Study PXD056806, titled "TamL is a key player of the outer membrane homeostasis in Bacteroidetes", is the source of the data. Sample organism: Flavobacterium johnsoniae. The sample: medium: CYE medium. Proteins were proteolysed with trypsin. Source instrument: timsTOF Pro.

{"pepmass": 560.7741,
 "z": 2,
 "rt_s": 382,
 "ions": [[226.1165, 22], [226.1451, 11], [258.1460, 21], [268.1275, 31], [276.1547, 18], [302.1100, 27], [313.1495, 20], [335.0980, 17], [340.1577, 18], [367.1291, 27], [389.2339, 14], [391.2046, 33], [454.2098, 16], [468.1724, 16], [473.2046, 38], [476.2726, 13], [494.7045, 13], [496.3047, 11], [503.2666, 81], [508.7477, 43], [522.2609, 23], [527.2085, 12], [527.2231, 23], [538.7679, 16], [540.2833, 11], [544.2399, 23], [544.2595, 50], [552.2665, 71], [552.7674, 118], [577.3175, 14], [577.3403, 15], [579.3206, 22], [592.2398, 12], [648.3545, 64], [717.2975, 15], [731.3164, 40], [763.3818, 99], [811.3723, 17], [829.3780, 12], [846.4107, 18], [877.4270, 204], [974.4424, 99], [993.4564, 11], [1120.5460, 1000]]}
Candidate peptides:
1. DKNDATSLEK - 99%
Mods: none
Molecular formula: C45H77N13O20
Error: -6.4 ppm
Intensity explained: 73%
Bond coverage: 9 of 9
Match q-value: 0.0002
Protein's organism: Flavobacterium johnsoniae
Measured neutral mass: 1119.534 Da
What each peak is: y2 = 276.1547, y3 = 389.2339, y4 = 476.2726, y5 = 577.3175, y6 = 648.3545, y7 = 763.3818, y8 = 877.4270, y9++ = 503.2666, b4 = 473.2046, b5 = 544.2399, b9 = 974.4424, y2-H2O = 258.1460, b2-H2O = 226.1165, b3-H2O = 340.1577, b5-NH3 = 527.2085, precursor-NH3++ = 552.2665, precursor = 1120.5460